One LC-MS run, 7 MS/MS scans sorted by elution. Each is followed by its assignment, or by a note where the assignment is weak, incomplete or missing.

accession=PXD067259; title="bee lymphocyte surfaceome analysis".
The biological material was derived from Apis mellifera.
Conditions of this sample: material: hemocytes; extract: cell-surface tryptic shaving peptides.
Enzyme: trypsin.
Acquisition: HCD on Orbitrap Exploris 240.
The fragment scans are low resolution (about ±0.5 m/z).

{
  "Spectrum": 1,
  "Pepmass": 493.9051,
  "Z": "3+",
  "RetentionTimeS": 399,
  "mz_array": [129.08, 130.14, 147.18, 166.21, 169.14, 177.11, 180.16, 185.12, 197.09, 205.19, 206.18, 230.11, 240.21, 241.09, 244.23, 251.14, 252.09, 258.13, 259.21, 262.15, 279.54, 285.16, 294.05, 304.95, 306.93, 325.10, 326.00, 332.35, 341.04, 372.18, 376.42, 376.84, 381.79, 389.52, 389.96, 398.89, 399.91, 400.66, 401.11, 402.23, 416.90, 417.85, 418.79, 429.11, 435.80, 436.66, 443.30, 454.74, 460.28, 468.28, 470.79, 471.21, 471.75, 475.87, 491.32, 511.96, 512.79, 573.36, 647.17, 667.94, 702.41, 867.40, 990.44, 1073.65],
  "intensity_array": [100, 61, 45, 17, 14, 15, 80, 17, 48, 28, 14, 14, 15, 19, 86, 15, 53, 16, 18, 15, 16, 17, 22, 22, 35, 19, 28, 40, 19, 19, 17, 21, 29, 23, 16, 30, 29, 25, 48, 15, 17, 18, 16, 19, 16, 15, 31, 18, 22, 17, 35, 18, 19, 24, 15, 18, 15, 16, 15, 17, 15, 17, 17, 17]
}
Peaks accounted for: 129.08 y1-H2O; 147.18 y1; 332.35 y3; 443.30 y4-NH3; 460.28 y4; 325.10 b5^2; 573.36 y5; 389.96 b6^2; 702.41 y6
Suggested sequence: LM[Oxidation]HNHEEIQGQK 99%
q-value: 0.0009

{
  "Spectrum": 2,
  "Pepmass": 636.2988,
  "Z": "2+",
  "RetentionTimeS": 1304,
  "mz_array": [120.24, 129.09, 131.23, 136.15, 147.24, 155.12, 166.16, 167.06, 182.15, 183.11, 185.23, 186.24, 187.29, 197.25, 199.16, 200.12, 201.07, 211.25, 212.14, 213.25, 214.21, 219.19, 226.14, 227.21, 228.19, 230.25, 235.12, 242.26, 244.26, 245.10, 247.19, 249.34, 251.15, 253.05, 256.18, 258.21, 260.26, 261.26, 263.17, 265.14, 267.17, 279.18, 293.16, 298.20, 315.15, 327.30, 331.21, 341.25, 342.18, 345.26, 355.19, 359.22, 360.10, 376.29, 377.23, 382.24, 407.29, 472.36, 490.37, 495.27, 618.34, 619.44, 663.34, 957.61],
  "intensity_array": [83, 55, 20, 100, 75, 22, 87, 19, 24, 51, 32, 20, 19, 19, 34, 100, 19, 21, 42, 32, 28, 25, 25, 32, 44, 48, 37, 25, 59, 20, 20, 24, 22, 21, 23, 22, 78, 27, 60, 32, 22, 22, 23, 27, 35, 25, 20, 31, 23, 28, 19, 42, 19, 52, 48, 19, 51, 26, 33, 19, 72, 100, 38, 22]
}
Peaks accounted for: no ion series assigned
Suggested sequence: unknown

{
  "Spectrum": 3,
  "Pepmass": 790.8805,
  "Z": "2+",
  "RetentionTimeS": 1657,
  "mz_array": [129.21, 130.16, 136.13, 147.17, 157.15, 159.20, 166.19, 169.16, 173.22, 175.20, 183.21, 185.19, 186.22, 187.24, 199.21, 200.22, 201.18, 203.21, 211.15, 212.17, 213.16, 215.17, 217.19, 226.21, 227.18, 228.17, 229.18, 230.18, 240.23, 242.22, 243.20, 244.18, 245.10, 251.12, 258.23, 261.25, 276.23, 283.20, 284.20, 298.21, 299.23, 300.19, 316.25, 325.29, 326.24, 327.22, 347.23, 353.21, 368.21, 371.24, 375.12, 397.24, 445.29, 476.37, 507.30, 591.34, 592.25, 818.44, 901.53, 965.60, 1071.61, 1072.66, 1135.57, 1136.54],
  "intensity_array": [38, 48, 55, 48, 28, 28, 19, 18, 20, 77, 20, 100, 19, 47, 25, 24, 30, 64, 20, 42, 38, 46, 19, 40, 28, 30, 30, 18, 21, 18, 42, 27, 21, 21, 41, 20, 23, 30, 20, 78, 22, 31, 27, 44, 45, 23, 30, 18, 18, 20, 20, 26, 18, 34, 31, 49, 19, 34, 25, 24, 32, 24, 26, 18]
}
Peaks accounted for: 185.19 b2-H2O; 298.21 b3-H2O; 175.20 a2; 203.21 b2; 591.34 y5; 147.17 y1; 129.21 y1-H2O; 818.44 y7; 476.37 y4; 347.23 y3; 316.25 b3; 1135.57 y10; 965.60 y8; 276.23 y2; 592.25 y5 isotope; 1136.54 y10 isotope; 445.29 b4
Suggested sequence: TTLEGLM[Oxidation]NIDEAEK selected as M+1 99%
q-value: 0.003

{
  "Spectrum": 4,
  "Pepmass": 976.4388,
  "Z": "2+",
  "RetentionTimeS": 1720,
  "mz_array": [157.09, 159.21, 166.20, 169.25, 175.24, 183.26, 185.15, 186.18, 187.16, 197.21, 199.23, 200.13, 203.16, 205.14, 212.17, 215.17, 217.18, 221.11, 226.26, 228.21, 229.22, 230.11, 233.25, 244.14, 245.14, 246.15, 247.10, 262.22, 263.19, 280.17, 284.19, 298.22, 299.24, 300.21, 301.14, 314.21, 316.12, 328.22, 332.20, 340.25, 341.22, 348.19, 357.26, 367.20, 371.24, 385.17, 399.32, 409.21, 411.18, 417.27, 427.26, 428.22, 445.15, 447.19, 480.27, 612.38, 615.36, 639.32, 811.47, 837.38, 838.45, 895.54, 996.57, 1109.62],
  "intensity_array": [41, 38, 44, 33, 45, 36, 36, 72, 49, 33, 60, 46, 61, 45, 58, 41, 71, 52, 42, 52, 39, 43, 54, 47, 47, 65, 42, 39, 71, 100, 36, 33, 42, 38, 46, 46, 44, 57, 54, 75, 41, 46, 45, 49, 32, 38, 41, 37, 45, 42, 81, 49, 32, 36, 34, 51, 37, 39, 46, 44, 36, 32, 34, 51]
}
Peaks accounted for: 280.17 y2; 186.18 b2; 1109.62 b11; 612.38 b6; 166.20 y1; 262.22 y2-H2O; 409.21 y3; 996.57 b10; 895.54 b9
Suggested sequence: GKPNQSPDATLTMDSENF 90%
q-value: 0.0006; Peptide ends: one end was not made by the enzyme

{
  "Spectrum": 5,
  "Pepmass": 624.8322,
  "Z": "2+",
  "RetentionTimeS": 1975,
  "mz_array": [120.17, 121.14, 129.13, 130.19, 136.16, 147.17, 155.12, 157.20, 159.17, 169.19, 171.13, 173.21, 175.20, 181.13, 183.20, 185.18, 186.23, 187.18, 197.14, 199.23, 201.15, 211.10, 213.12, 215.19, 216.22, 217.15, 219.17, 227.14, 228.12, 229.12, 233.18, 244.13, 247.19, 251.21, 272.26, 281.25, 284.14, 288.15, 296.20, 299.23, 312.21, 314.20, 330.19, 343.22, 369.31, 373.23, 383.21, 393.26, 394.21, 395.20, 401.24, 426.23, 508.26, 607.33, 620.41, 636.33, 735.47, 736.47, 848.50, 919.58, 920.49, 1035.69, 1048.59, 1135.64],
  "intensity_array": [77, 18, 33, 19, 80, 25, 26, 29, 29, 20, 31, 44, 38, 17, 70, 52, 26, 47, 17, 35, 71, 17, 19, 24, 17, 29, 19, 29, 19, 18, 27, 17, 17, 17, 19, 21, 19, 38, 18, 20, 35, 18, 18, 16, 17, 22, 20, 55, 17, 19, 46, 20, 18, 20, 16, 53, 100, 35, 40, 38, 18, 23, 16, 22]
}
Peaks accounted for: 735.47 y6; 120.17 imm(F); 201.15 b2; 183.20 b2-H2O; 393.26 y3; 636.33 y5; 401.24 b4; 173.21 a2; 848.50 y7; 175.20 y1; 919.58 y8; 312.21 b3-H2O; 736.47 y6 isotope; 157.20 y1-H2O; 373.23 a4; 1135.64 y10; 383.21 b4-H2O; 330.19 b3; 508.26 y4; 920.49 y8 isotope; 394.21 y3 isotope; 1048.59 y9
Suggested sequence: LSEAIVQDFAR 99%
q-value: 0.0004; Peptide ends: one end was not made by the enzyme

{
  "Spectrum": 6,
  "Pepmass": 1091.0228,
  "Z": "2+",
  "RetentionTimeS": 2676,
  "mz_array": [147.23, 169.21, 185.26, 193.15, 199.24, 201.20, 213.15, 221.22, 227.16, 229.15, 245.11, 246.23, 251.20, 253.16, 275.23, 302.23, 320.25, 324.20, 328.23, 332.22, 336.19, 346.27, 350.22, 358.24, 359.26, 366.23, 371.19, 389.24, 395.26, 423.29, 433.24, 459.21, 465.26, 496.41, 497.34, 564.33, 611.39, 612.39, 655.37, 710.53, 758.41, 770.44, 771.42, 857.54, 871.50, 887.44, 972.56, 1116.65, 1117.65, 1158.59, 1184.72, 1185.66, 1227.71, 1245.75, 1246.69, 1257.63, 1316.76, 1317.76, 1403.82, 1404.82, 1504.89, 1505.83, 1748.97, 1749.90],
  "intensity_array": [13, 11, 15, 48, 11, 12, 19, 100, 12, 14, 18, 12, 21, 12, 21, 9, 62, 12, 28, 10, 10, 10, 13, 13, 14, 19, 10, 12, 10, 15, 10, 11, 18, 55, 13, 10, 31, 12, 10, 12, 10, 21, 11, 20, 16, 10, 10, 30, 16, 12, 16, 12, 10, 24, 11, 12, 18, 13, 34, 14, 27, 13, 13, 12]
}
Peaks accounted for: 221.22 b2; 320.25 b3; 496.41 y4; 193.15 a2; 1403.82 y13; 611.39 y5; 1116.65 y10; 1504.89 y14; 1245.75 y11; 857.54 y7; 1316.76 y12; 1117.65 y10 isotope; 1404.82 y13 isotope; 359.26 y3; 1748.97 y16; 1317.76 y12 isotope; 1505.83 y14 isotope; 147.23 y1; 497.34 y4 isotope; 612.39 y5 isotope; 710.53 y6; 246.23 y2; 1749.90 y16 isotope; 1246.69 y11 isotope; 972.56 y8; 433.24 b4; 1227.71 y11-H2O; 302.23 b3-H2O
Suggested sequence: GYVLDETSAEGSDFVDHLVK 99%
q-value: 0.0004; Peptide ends: one end was not made by the enzyme

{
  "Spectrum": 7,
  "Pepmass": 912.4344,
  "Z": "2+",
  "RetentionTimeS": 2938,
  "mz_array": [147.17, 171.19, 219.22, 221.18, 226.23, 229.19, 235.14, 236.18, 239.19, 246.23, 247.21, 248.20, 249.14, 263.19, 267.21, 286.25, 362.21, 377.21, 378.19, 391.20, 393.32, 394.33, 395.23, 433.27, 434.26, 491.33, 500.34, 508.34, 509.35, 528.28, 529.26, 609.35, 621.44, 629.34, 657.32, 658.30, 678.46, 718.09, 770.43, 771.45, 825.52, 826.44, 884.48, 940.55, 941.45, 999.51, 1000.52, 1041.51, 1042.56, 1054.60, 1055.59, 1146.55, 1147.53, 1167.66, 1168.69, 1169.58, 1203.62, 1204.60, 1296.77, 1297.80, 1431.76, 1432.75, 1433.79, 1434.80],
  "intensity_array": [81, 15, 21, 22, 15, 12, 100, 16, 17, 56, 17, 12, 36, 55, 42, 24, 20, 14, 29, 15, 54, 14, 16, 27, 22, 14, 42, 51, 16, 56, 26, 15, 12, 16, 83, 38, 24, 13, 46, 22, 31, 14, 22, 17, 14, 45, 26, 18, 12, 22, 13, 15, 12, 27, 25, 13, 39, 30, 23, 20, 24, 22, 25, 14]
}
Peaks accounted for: 235.14 a2; 657.32 b5; 147.17 y1; 246.23 y2; 528.28 b4; 263.19 b2; 393.32 y3; 508.34 y4; 770.43 b6; 999.51 b8; 500.34 a4 or b8^2; 1203.62 b10; 658.30 b5 isotope; 825.52 y7; 1204.60 b10 isotope; 1167.66 y10; 1000.52 b8 isotope; 529.26 b4 isotope; 1433.79 y12; 678.46 y6; 1431.76 b12; 1296.77 y11; 771.45 b6 isotope; 884.48 b7; 1054.60 y9; 1432.75 b12 isotope; 1297.80 y11 isotope; 940.55 y8; 629.34 a5; 509.35 y4 isotope; 391.20 b3; 1146.55 b9; 1434.80 y12 isotope; 394.33 y3 isotope; 826.44 y7 isotope; 491.33 y4-NH3; 1055.59 y9 isotope; 229.19 y2-NH3; 621.44 y5; 1147.53 b9 isotope
Suggested sequence: DFQHELNDFGIDFVK 99%
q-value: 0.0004; Peptide ends: one end was not made by the enzyme